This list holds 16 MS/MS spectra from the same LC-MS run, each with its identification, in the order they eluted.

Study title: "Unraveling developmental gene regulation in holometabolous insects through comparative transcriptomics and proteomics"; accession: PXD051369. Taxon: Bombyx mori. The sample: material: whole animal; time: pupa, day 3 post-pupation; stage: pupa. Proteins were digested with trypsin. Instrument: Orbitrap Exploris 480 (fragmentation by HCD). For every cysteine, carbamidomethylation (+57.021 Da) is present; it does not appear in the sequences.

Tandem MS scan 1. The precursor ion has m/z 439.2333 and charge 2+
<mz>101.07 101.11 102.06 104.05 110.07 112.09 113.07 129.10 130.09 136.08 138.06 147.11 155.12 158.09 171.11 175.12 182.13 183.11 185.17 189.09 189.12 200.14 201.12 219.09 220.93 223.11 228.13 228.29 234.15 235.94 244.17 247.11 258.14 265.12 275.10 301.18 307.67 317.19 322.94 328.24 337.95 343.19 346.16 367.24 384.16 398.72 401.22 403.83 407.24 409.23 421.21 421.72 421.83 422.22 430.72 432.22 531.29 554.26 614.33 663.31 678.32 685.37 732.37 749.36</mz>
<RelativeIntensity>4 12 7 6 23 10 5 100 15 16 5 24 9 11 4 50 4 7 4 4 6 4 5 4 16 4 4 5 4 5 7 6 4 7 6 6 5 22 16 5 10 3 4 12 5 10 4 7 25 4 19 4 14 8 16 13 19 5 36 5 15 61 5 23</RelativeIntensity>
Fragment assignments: y(1) at 175.12, y(3) at 317.19, y(4) at 432.22, y(5) at 531.29, y(6) at 678.32, y(7) at 749.36, b(2) at 200.14, y(1)-NH3 at 158.09, y(6)-CH4SO at 614.33, y(7)-CH4SO at 685.37, b(2)-H2O at 182.13, b(2)-NH3 at 183.11, a(1) at 101.11, precursor-CH4SO^2 at 407.24, precursor-NH3^2 at 430.72, immonium M at 104.05, immonium R-NH3 at 112.09
Assignment: KAM[+15.9949]VDAAR
How sure: very high
Competing matches: none in contention
Intensity explained: 42%

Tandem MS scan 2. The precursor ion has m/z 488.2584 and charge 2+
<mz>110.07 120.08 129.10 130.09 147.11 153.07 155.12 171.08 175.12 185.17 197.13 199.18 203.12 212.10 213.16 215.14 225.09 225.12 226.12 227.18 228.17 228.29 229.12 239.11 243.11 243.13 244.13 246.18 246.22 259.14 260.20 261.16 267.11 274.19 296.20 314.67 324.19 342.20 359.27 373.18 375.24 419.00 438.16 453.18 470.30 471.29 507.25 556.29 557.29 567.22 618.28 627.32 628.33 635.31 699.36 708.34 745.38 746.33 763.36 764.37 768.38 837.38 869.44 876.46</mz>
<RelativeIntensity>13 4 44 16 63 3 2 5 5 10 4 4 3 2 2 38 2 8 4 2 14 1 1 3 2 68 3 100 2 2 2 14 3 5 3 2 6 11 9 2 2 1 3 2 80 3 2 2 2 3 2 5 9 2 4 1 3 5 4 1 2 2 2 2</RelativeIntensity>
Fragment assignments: y(1) at 147.11, y(5) at 507.25, y(6) at 635.31, y(7) at 763.36, y(8) at 876.46, b(2) at 213.16, y(1)-H2O at 129.10, y(1)-NH3 at 130.09, y(6)-NH3 at 618.28, y(7)-NH3 at 746.33, y(7)-H2O^2 at 373.18, b(3)-NH3 at 324.19, a(2) at 185.17
Assignment: VIQQDGTSK
How sure: very high
Competing matches: none in contention
Intensity explained: 25%

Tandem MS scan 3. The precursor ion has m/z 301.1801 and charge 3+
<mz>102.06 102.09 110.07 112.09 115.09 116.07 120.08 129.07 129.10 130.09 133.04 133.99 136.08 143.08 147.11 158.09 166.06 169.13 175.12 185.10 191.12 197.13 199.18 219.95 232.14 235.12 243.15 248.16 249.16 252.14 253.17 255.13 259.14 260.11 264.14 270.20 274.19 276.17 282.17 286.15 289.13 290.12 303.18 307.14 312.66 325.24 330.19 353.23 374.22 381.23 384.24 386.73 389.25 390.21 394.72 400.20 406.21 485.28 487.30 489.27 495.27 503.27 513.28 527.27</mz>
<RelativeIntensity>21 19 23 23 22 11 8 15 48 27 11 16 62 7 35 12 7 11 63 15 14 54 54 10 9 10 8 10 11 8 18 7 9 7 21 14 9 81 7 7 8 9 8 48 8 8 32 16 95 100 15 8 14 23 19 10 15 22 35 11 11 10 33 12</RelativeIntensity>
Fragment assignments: y(1) at 175.12, y(2) at 276.17, y(3) at 389.25, y(6)^2 at 394.72, b(2) at 270.20, b(3) at 384.24, b(4) at 513.28, y(1)-NH3 at 158.09, y(2)-NH3 at 259.14, b(2)-NH3 at 253.17, b(4)-H2O at 495.27, a(4) at 485.28, immonium E at 102.06, immonium R-NH3 at 112.09
Assignment: LRNEITR
How sure: very high
Competing matches: none in contention
Intensity explained: 26%
Species: Bombyx mori

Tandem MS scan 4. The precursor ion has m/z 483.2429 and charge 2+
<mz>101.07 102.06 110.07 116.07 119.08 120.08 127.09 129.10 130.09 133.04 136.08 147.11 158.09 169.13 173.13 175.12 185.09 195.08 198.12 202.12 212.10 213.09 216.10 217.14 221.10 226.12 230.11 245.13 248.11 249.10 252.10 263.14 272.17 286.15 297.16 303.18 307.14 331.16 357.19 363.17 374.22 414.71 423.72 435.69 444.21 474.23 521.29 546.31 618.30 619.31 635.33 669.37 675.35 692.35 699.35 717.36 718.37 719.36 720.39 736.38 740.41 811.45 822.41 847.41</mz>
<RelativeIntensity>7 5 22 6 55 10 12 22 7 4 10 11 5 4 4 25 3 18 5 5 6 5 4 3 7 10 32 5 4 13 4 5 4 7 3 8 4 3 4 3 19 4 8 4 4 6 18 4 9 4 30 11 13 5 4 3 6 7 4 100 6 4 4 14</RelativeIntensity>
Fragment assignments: y(1) at 175.12, y(2) at 303.18, y(3) at 374.22, y(4) at 521.29, y(5) at 635.33, y(6) at 736.38, b(2) at 230.11, b(3) at 331.16, y(1)-NH3 at 158.09, y(2)-NH3 at 286.15, y(3)-NH3 at 357.19, y(5)-NH3 at 618.30, y(6)-H2O at 718.37, y(7)-NH3 at 847.41, y(7)-H2O^2 at 423.72, b(2)-H2O at 212.10, b(2)-NH3 at 213.09, a(2) at 202.12, int(TN) at 216.10, int(TNF) at 363.17, immonium Q at 101.07, immonium F at 120.08
Assignment: TQTNFAQR
How sure: very high
Competing matches: none in contention
Intensity explained: 49%

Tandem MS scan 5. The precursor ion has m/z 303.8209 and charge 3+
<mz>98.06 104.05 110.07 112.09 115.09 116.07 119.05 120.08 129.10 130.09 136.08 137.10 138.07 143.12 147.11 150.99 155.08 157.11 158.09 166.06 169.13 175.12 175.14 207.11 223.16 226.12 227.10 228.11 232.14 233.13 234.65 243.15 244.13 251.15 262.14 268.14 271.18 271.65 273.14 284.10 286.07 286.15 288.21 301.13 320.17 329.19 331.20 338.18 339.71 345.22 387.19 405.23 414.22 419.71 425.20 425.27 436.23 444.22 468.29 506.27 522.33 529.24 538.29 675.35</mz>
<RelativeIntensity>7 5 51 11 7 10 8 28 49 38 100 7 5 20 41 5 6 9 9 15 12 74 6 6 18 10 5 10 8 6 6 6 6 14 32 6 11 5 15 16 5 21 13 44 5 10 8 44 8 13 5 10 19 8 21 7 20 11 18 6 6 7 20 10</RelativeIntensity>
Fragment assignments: y(1) at 147.11, y(2) at 262.14, y(3) at 425.20, y(4) at 538.29, y(5) at 675.35, y(5)^2 at 338.18, y(6)^2 at 419.71, y(1)-H2O at 129.10, y(1)-NH3 at 130.09, y(2)-H2O at 244.13, a(2) at 207.11, int(YHI) at 414.22, int(HIYD) at 529.24, immonium H at 110.07, immonium Y at 136.08
Assignment: AYHIYDK
How sure: very high
Competing matches: none in contention
Intensity explained: 44%
Species: Bombyx mori

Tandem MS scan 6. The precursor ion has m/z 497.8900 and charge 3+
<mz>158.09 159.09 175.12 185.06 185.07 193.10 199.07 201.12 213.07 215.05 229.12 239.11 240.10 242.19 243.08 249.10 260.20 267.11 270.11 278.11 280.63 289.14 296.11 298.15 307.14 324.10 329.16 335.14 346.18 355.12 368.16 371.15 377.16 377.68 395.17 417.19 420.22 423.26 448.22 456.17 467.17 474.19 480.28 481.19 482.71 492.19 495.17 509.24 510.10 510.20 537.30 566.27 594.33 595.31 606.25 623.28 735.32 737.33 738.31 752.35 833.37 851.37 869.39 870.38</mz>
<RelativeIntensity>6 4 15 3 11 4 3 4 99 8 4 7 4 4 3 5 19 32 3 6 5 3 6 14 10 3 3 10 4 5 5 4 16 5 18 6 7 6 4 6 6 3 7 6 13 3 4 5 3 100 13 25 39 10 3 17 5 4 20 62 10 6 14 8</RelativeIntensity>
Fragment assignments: y(2) at 260.20, y(3) at 423.26, y(4) at 480.28, y(5) at 537.30, y(6) at 594.33, y(7)^2 at 377.68, y(8) at 869.39, b(2) at 267.11, b(3) at 395.17, b(4) at 510.20, b(5) at 623.28, b(6) at 738.31, y(2)-H2O at 242.19, y(7)-NH3 at 737.33, y(8)-H2O at 851.37, b(2)-H2O at 249.10, b(3)-H2O at 377.16, b(4)-H2O at 492.19, b(5)-NH3 at 606.25, a(2) at 239.11, int(DI-CO) at 201.12, int(DI) at 229.12, int(GGY) at 278.11, int(GGGY) at 335.14
Assignment: HEQDIDCGGGYLK
How sure: very high
Competing matches: none in contention
Intensity explained: 47%
Species: Bombyx mori

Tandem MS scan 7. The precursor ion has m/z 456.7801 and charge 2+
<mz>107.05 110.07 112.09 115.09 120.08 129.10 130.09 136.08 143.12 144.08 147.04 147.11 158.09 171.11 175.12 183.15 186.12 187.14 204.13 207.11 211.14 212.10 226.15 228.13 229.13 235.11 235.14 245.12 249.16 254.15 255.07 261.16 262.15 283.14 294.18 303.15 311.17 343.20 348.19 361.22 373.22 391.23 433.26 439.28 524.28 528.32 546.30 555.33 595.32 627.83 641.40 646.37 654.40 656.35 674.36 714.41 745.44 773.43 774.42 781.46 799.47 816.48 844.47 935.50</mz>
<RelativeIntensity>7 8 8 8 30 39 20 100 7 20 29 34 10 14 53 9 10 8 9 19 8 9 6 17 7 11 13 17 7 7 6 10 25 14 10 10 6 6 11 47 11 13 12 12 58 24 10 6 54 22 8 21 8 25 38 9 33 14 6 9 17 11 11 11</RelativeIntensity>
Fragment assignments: y(1) at 147.11, y(5) at 528.32, y(6) at 641.40, y(8) at 799.47, b(2) at 171.11, y(1)-H2O at 129.10, y(1)-NH3 at 130.09, y(3)-NH3 at 343.20, y(8)-H2O at 781.46, y(8)-H2O^2 at 391.23, b(3)-H2O at 254.15, a(2) at 143.12
Assignment: IGTLAPNVK
How sure: high
Competing matches: none in contention
Intensity explained: 17%
Species: Bombyx mori
Looks chimeric with: LYRPGSVAYVSR, charge 3, m/z 456.59; its peaks: y(1) at 175.12, y(2) at 262.15, y(3) at 361.22, b(3) at 433.26, y(4) at 524.28, y(5) at 595.32, b(6) at 674.36, b(7) at 773.43, b(8) at 844.47, y(9) at 935.50

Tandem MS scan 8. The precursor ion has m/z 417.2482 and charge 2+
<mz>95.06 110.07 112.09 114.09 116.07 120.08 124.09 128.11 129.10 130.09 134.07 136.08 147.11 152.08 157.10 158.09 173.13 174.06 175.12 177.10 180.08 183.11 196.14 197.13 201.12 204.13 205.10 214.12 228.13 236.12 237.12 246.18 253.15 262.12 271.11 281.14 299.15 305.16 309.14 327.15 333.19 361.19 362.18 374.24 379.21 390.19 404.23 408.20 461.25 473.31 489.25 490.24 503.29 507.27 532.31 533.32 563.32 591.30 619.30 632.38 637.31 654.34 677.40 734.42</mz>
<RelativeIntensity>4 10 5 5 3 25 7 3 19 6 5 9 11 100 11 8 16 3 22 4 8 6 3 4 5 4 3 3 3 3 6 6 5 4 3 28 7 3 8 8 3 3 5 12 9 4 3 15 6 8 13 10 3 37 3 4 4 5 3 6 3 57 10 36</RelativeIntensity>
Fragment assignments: y(1) at 147.11, y(2) at 246.18, y(4) at 374.24, y(5) at 473.31, y(7) at 677.40, y(8) at 734.42, b(2) at 157.10, b(3) at 214.12, b(4) at 361.19, y(1)-NH3 at 130.09, a(2) at 129.10, a(4) at 333.19, int(VGA) at 228.13, int(GGF) at 262.12, immonium F at 120.08
Assignment: VGGFVGAVK
How sure: very high
Competing matches: none in contention
Intensity explained: 24%
Species: Bombyx mori

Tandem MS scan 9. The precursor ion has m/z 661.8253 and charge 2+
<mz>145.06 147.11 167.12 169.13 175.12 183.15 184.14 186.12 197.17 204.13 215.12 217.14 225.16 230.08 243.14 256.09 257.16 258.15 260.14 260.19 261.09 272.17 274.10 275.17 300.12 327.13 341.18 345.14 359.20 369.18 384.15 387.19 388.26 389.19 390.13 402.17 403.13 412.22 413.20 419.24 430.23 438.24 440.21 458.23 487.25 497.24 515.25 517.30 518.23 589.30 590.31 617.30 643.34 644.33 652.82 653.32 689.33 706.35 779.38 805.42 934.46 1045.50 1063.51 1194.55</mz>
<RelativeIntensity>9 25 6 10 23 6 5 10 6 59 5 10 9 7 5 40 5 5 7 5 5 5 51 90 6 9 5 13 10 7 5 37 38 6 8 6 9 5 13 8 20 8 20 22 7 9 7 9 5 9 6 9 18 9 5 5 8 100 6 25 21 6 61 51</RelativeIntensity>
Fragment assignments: y(1) at 175.12, y(6) at 706.35, y(7) at 805.42, y(8) at 934.46, y(9) at 1063.51, y(10) at 1194.55, b(2) at 260.14, b(3) at 389.19, b(4) at 518.23, b(5) at 617.30, y(6)-NH3 at 689.33, y(9)-H2O at 1045.50, a(5) at 589.30, precursor-H2O^2 at 652.82, precursor-NH3^2 at 653.32, int(MEE) at 390.13, int(EVPS) at 413.20
Assignment: KMEEVPSAFER
How sure: very high
Competing matches: none in contention
Intensity explained: 35%

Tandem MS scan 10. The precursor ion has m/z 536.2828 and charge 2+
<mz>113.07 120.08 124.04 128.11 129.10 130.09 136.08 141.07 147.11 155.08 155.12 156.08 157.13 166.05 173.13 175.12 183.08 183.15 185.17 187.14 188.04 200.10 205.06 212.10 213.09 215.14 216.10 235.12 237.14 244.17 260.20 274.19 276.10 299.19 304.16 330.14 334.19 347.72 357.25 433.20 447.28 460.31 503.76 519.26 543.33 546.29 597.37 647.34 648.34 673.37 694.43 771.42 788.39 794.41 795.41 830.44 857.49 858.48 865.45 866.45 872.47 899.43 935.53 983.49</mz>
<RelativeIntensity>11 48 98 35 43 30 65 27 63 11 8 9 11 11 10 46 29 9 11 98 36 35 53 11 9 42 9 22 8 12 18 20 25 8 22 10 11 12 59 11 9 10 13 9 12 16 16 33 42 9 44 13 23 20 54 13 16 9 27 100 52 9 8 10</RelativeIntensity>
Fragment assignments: y(1) at 147.11, y(2) at 260.20, y(3) at 357.25, y(4) at 543.33, y(6) at 771.42, y(7) at 872.47, b(2) at 200.10, y(1)-H2O at 129.10, y(1)-NH3 at 130.09, y(8)-NH3 at 983.49, b(2)-NH3 at 183.08
Assignment: AQTNNWPIK
How sure: very high
Competing matches: none in contention
Intensity explained: 22%
Species: Bombyx mori
Looks chimeric with: GM[+15.9949]AFTIEER, charge 2, m/z 535.25; its peaks: y(1) at 175.12, b(2) at 205.06, b(3) at 276.10, y(2) at 304.16, y(3) at 433.20, y(4) at 546.29, y(5) at 647.34, y(6) at 794.41, y(7) at 865.45

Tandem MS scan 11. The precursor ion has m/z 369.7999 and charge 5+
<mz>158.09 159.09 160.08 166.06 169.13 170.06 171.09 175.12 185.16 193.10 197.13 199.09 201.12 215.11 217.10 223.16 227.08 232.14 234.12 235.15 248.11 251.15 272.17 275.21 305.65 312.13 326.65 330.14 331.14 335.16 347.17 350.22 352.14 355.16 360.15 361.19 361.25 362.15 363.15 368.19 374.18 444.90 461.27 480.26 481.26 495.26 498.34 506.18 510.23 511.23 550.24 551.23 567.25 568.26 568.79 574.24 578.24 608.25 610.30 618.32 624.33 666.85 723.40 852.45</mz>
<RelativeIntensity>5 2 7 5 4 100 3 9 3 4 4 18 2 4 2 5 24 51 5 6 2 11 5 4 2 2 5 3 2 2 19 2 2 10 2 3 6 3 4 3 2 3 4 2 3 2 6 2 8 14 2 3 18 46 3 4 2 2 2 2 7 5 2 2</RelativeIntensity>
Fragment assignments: y(2) at 275.21, y(4) at 461.27, y(5) at 624.33, y(6) at 723.40, y(7) at 852.45, y(8)^2 at 495.26, y(9)^2 at 568.79, y(10)^2 at 618.32, y(11)^2 at 666.85, y(11)^3 at 444.90, a(2) at 235.15
Assignment: YVLHPVFHEVYGEKK
How sure: high
Competing matches: none in contention
Intensity explained: 8%
Species: Bombyx mori

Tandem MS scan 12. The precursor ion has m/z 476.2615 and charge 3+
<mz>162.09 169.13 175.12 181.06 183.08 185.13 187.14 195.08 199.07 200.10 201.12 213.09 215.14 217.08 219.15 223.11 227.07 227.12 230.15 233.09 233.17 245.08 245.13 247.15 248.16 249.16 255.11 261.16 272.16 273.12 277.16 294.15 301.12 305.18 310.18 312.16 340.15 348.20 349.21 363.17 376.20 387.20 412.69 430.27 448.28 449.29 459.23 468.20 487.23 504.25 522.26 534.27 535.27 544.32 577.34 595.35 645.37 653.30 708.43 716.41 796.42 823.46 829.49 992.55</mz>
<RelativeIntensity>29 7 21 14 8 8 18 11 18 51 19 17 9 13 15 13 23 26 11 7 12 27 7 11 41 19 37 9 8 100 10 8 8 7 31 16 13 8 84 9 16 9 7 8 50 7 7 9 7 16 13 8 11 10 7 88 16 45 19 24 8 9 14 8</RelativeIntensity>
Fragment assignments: y(1) at 175.12, y(5) at 544.32, y(6) at 645.37, y(7) at 716.41, y(8) at 829.49, y(9) at 992.55, b(2)-H2O at 233.09, a(2) at 223.11, a(3) at 294.15
Assignment: YSALYLATGSKPR
How sure: high
Competing matches: none in contention
Intensity explained: 10%

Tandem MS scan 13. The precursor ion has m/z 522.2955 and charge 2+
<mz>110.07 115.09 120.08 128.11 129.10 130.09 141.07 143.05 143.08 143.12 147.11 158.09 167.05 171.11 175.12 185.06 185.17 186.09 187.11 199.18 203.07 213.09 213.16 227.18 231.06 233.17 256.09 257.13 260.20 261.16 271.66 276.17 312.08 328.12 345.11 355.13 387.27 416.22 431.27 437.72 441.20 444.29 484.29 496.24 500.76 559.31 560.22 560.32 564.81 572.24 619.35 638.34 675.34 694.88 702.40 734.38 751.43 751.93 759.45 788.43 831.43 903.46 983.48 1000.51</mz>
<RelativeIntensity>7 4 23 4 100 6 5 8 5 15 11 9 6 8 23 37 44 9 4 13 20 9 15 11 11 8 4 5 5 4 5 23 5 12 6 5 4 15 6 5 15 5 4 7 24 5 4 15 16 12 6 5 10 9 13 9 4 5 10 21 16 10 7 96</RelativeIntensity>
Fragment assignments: y(1) at 147.11, y(2) at 260.20, y(5) at 619.35, y(6) at 734.38, y(7) at 831.43, y(7)^2 at 416.22, b(2) at 213.16, y(1)-H2O at 129.10, y(1)-NH3 at 130.09, a(2) at 185.17
Assignment: LVPDDLMIK
How sure: high
Competing matches: none in contention
Intensity explained: 27%
Species: Bombyx mori

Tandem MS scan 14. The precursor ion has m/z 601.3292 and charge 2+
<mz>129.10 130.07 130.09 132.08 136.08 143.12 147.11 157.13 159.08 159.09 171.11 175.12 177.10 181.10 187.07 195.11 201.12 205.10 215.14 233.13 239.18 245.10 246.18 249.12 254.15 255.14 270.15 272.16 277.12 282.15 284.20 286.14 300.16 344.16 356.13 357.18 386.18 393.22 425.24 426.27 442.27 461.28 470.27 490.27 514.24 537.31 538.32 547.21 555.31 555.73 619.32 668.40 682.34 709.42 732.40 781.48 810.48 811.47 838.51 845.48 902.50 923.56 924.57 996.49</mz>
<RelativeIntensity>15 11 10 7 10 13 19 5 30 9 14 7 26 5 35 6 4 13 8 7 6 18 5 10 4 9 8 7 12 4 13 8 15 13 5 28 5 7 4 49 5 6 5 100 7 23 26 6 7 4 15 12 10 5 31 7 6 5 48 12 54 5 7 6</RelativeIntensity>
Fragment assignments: y(1) at 147.11, y(2) at 246.18, y(3) at 393.22, y(4) at 490.27, y(5) at 619.32, y(6) at 732.40, y(7) at 845.48, y(8) at 902.50, b(2) at 187.07, b(3) at 300.16, b(4) at 357.18, b(5) at 470.27, y(1)-H2O at 129.10, y(1)-NH3 at 130.09, y(4)-CH4SO at 426.27, y(6)-CH4SO at 668.40, y(7)-CH4SO at 781.48, y(8)-CH4SO at 838.51, b(3)-H2O at 282.15, a(2) at 159.08, a(3) at 272.16, int(IG-CO) at 143.12, int(IG) at 171.11, int(PM[+15.9949]) at 245.10, int(IGL) at 284.20, int(PM[+15.9949]V) at 344.16
Assignment: DAIGLLEPM[+15.9949]VK
How sure: very high
Competing matches: none in contention
Intensity explained: 65%
Species: Bombyx mori

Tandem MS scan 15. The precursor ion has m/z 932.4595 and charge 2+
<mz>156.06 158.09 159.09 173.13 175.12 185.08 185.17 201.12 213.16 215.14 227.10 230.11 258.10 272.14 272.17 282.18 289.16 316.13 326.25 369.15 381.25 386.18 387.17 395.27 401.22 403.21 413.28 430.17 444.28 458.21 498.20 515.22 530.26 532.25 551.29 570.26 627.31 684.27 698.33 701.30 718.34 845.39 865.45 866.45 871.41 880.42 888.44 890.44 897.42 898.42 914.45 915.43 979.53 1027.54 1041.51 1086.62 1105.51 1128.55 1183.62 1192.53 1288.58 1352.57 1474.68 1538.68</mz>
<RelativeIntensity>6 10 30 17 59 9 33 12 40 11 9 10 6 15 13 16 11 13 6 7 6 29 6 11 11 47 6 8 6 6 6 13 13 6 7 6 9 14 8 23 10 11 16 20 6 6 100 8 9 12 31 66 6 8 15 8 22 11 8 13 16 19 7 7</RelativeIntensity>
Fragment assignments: y(4) at 570.26, y(6) at 845.39, y(8) at 1105.51, y(9) at 1192.53, y(10) at 1352.57, y(12) at 1538.68, b(2) at 213.16, b(3) at 326.25, b(4) at 413.28, y(8)-CH4SO at 1041.51, y(9)-CH4SO at 1128.55, y(12)-CH4SO at 1474.68, b(4)-H2O at 395.27, a(2) at 185.17
Assignment: LVLSVCSPYFQEM[+15.9949]FK
How sure: very high
Competing matches: none in contention
Intensity explained: 21%

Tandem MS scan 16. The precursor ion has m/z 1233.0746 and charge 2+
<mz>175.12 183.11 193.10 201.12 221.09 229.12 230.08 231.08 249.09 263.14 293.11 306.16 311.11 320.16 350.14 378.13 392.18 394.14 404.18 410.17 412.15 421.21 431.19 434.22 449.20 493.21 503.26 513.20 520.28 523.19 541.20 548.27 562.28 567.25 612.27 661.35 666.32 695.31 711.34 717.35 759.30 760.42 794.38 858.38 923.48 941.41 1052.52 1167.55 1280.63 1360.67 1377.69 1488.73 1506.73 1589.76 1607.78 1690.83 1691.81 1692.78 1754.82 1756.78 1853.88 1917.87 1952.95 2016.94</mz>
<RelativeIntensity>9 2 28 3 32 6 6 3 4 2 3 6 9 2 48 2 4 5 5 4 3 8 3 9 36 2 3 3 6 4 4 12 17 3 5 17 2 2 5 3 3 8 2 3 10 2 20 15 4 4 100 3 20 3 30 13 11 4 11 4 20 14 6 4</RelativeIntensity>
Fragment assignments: y(1) at 175.12, y(2) at 306.16, y(3) at 434.22, y(4) at 562.28, y(5) at 661.35, y(7) at 923.48, y(8) at 1052.52, y(9) at 1167.55, y(10) at 1280.63, y(11) at 1377.69, y(12) at 1506.73, y(13) at 1607.78, y(14) at 1754.82, y(15) at 1917.87, y(16) at 2016.94, b(2) at 221.09, b(3) at 350.14, b(4) at 449.20, b(5) at 548.27, b(6) at 711.34, b(7) at 858.38, y(11)-NH3 at 1360.67, y(12)-H2O at 1488.73, y(13)-H2O at 1589.76, y(14)-CH4SO at 1690.83, y(15)-CH4SO at 1853.88, y(16)-CH4SO at 1952.95, b(4)-H2O at 431.19, b(7)-CH4SO at 794.38, b(8)-H2O at 941.41, a(2) at 193.10, a(4) at 421.21, a(5) at 520.28, int(EV-CO) at 201.12, int(EV) at 229.12, int(M[+15.9949]T-H2O) at 231.08, int(M[+15.9949]T) at 249.09, int(VY) at 263.14, int(YE) at 293.11, int(YM[+15.9949]) at 311.11, int(M[+15.9949]TE) at 378.13, int(YEV) at 392.18, int(YM[+15.9949]T-H2O) at 394.14, int(VYM[+15.9949]) at 410.17, int(YM[+15.9949]T) at 412.15, int(YM[+15.9949]TE) at 541.20, int(PIDEYV) at 717.35
Assignment: GYEVVYM[+15.9949]TEPIDEYVVQQMR
How sure: very high
Competing matches: none in contention
Intensity explained: 89%